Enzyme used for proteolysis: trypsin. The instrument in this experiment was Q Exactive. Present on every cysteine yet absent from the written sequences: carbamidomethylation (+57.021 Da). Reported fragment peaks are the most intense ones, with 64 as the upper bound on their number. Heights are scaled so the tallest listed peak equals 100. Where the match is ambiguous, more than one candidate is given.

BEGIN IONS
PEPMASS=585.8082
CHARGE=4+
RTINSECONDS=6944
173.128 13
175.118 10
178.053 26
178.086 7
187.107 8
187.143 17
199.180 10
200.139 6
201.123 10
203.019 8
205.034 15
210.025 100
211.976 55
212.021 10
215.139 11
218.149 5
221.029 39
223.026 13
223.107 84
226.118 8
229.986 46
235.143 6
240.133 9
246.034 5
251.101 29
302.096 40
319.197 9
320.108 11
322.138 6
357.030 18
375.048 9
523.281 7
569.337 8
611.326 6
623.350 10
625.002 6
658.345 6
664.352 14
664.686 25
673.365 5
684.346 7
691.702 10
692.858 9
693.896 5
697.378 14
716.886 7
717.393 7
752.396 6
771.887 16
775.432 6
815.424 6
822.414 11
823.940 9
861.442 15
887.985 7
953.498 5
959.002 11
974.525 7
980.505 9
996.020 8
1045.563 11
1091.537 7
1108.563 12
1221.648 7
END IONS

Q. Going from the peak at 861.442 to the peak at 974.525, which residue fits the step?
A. The distance between the peaks is 113.083, which fits the residue mass of leucine or isoleucine (L/I), 113.084.

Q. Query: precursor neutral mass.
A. 2339.204 Da, where the mass equals 4 times (m/z − 1.00728).

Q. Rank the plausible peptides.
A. SYVSEKDVTSAKALYEHLTAK (99%)

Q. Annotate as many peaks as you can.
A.
  218.15 y2
  319.20 y3
  569.34 y5
  861.44 y7
  974.53 y8
  1045.56 y9
  523.28 y9++
  716.89 y13++
  823.94 y15++
  887.99 y16++
  996.02 y18++
  664.35 y18+++
  697.38 y19+++
  251.10 b2
  200.14 y2-H2O
  201.12 y2-NH3
  815.42 y15-NH3++
  223.11 a2
  664.69 y18+++ isotope
  717.39 y13++ isotope
Likely interfering peptide: ITSAYLQDIENAYKK (3+), giving b2 215.14, y5 623.35, y8 980.51, y9 1108.56, y10 1221.65